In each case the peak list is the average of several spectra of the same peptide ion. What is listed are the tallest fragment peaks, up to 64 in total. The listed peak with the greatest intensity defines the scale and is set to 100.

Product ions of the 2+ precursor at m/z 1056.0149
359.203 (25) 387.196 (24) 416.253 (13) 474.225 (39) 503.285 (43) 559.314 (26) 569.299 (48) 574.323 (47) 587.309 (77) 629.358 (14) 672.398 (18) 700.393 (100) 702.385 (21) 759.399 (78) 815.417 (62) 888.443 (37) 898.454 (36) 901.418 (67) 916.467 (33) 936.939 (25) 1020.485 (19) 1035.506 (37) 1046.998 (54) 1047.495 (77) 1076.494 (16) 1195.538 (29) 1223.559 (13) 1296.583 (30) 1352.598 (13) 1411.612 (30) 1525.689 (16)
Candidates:
#1 APAFSILDTC[Carbamidomethyl]FEGQASQLR 99%
Formula: C92H143N25O30S
Theoretical neutral mass: 2110.0153 Da
Cleavages seen: 14 of 18
Order taken from the database: P2-F4, Q17-R19
Fragment annotation: a4 359.203 | b4 387.196 | y3 416.253 | b5 474.225 | y4 503.285 | a6 559.314 | b6-H2O 569.299 | y5 574.323 | b6 587.309 | internal-PAFSIL 629.358 | a7 672.398 | b7 700.393 | y6 702.385 | y7 759.399 | b8 815.417 | y8 888.443 | b9-H2O 898.454 | b9 916.467 | y18++ 1020.485 | y9 1035.506 | p-H2O++ 1046.998 | p-NH3++ 1047.495 | b10 1076.494 | y10 1195.538 | b11 1223.559 | y11 1296.583 | b12 1352.598 | y12 1411.612

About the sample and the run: The specimen is from Zea mays. The spectra were recorded with CID fragmentation.